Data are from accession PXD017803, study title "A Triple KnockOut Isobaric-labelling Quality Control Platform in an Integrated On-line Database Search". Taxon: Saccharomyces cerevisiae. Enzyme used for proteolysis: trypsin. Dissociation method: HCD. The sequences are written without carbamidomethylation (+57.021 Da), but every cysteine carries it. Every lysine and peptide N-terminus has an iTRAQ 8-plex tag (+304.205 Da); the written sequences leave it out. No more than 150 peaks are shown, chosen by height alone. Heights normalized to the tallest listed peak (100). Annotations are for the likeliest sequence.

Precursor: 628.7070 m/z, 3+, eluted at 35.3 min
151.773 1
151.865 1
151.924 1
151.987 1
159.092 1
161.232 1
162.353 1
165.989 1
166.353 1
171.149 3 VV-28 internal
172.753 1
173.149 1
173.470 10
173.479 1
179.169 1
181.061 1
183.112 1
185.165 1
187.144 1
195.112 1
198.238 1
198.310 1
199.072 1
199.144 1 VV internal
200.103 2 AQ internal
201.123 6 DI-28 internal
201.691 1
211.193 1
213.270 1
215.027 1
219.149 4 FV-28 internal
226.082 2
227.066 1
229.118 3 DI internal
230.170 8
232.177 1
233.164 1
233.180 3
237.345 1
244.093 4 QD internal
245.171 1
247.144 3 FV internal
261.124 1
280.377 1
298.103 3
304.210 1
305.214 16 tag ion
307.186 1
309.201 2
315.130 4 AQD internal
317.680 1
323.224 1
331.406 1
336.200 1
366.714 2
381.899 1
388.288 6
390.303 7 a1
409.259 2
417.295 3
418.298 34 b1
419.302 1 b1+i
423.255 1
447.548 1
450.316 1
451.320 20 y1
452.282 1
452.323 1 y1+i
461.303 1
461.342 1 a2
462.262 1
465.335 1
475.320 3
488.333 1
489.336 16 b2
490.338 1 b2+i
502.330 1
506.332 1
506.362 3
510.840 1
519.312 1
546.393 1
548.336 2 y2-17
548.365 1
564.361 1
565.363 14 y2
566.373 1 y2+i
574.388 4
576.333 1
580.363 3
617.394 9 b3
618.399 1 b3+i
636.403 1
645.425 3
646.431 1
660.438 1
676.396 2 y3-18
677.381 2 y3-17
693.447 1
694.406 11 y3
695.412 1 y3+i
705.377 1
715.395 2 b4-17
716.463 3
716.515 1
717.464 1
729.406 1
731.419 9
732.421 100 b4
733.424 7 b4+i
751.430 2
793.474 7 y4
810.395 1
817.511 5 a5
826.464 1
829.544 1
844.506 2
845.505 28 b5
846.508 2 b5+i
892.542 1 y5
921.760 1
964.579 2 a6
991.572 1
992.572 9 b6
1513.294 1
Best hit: IAQDIFVVENK (almost certain)
PTMs: only the fixed ones
Precursor error: +0.7 ppm
Cleavages seen: 10 of 10
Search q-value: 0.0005
Protein: ABC transporter ATP-binding protein ARB1 (ARB1, P40024)
Taxon: Saccharomyces cerevisiae